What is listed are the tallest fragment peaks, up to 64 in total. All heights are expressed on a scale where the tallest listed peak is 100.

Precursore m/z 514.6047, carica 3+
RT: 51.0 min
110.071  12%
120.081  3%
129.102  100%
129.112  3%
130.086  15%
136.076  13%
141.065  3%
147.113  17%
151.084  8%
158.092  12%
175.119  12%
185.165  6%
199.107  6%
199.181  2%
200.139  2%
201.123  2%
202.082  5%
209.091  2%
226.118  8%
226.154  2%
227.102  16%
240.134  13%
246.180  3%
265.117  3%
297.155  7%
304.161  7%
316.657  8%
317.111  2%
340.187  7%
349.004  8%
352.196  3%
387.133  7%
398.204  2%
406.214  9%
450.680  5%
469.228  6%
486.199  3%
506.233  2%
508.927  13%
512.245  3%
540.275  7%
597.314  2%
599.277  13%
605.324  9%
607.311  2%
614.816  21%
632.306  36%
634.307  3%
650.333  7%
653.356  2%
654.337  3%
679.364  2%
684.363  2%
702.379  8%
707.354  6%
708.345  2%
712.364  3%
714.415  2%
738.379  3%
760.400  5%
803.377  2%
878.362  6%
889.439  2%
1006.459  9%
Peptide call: KNAPELEKPEC(cam)VK (0.99)
Modifications: carbamidomethylation on C11
Precursor mass error: +0.2 ppm
Share of listed intensity explained: 56%
Cleavages seen: 10 of 12
Source protein: 40S ribosomal protein S15 (TRIADDRAFT_35692, B3RSP2)
Protein positions: 65-77
Neutral mass: 1540.792 Da
Marked peaks:
- y1-H2O, 129.102
- y5, 632.306
- y10^2, 614.816
- y1, 147.113
- y1-NH3, 130.086
- precursor-NH3^3, 508.927
- y3, 406.214
- b2-NH3, 226.118
- y5^2, 316.657
- y11^2, 650.333
- b3-NH3, 297.155
- b5, 540.275
- int PEL, 340.187
- int PEC(cam), 387.133
- int PELE, 469.228
- y12^2, 707.354
- y6, 760.400
- y2, 246.180
- int PEC(cam)V, 486.199
- y7, 889.439
- b6, 653.356
Likely also present: SDNLSYSSR (2+), giving y1 175.119, b3 317.111, y4 512.245, y5 599.277, y6 712.364

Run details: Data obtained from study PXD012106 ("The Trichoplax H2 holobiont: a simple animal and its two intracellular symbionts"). Organism: Trichoplax sp. H2. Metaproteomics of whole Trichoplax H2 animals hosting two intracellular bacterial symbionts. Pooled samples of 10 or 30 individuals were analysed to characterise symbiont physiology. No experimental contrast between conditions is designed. Experimental condition: material: whole animals. Enzymatic digestion was performed using trypsin. Instrument = Q Exactive; fragmentation = HCD.